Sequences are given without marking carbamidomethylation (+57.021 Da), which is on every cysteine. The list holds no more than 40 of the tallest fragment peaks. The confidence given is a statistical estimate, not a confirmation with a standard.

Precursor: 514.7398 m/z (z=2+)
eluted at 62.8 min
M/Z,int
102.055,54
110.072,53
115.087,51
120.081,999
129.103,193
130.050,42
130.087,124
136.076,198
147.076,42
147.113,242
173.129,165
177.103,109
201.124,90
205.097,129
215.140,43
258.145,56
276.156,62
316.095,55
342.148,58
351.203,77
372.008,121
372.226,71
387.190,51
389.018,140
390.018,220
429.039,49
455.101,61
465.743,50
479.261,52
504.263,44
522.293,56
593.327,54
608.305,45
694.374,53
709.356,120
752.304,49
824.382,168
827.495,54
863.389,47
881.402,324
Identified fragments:
102.06: E immonium
120.08: F immonium
129.10: y1-18
130.09: y1-17
147.11: y1
177.10: a2
205.10: b2
351.20: y3
479.26: y4
608.31: y5
709.36: y6
824.38: y7
863.39: y8-18
881.40: y8
Interpretation: FGN(deam)TEQGFK - 99%
Mods: deamidation on N3
Calculated mass: 1027.4611 Da
Intensity explained: 57%
Bonds covered: 7 of 8
Protein's organism: Homo sapiens

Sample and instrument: This sample is of Homo sapiens origin. The peptides result from digestion with trypsin. MS2 fragmentation method: HCD.